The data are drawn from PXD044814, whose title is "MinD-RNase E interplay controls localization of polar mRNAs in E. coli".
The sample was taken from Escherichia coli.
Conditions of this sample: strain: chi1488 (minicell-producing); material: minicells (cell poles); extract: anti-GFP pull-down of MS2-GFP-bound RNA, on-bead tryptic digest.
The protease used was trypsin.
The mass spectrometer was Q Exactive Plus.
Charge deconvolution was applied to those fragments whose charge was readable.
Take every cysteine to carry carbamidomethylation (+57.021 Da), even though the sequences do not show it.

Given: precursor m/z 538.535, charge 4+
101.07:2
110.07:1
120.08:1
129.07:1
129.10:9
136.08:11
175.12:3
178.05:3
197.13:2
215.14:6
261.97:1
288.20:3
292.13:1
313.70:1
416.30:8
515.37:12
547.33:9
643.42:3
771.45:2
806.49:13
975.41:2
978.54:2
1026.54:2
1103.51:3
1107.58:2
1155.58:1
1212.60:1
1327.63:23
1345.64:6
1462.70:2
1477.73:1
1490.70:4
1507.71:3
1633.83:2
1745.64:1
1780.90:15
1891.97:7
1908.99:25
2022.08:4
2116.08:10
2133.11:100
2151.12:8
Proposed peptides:
  EIKFRPGTDEGDYQVKLR	0.99
Modifications: none; Molecular formula: C95H151N27O30; Calculated mass: 2150.1120 Da; Intensity explained: 53%; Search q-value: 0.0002; Order not shown by the fragments: G7-D9, G11-D12
Labelled peaks:
101.07	Q immonium
120.08	F immonium
136.08	Y immonium
175.12	y1
215.14	a2
288.20	y2
292.13	internal-YQ
313.70	y5-NH3^2
416.30	y3
515.37	y4
643.42	y5
771.45	b6
806.49	y6
978.54	y8
1026.54	b9-H2O
1107.58	y9
1155.58	b10-H2O
1212.60	b11-H2O
1327.63	b12-H2O
1345.64	b12
1477.73	y13
1490.70	b13-H2O
1633.83	y14
1780.90	y15
1891.97	y16-NH3
1908.99	y16
2022.08	y17
2151.12	precursor